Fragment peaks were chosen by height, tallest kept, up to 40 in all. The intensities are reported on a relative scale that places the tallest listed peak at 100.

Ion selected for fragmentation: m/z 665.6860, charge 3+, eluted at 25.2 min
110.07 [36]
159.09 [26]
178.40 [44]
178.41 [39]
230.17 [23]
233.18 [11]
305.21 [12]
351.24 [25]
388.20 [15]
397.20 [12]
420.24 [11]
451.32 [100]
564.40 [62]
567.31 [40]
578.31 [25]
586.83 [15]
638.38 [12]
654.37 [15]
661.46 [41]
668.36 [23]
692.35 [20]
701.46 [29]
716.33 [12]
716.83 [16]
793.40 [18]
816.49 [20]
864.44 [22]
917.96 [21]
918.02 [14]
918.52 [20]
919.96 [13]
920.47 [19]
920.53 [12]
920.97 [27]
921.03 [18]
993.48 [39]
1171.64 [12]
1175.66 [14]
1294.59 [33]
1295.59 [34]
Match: [TMTpro]-TGDNTAEWDHLK[TMTpro]
Assignment confidence: confident
Runners-up: -
Mods: a TMTpro tag on the N-terminus and a TMTpro tag on K12
Molecular formula: C75[13C]14H137N19[15N]4O28
Error: +0.4 ppm
Matched intensity: 53%
Cleavages seen: 9 of 11
From protein: Neutral alpha-glucosidase AB (GANAB, Q14697)
Protein positions: 616-627
Peak labels: imm. H at 110.07, imm. W at 159.09, intact tag at 305.21, y3++ at 351.24, y1 at 451.32, y2 at 564.40, b3 at 578.31, b4 at 692.35, y3 at 701.46, b10++ at 716.33, b10++ 13C at 716.83, b5 at 793.40, y4 at 816.49, b6 at 864.44, b7 at 993.48, b9 at 1294.59, b9 13C at 1295.59

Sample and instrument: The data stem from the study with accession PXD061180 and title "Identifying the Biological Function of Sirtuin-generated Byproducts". Sample from Homo sapiens. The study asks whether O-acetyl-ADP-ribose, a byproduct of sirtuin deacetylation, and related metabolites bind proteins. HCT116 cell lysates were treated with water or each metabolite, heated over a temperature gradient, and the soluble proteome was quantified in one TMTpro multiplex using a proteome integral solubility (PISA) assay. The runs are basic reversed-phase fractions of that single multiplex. Sample details: strain: HCT116; material: cell lysate; extract: soluble fraction after 48-58 °C heat gradient; multiplexed treatments: water control, O-acetyl-ADP-ribose, ADP-ribose, nicotinamide, NAD, AMP (1 mM each). For digestion, trypsin was used. Measured on Orbitrap Fusion Lumos (HCD).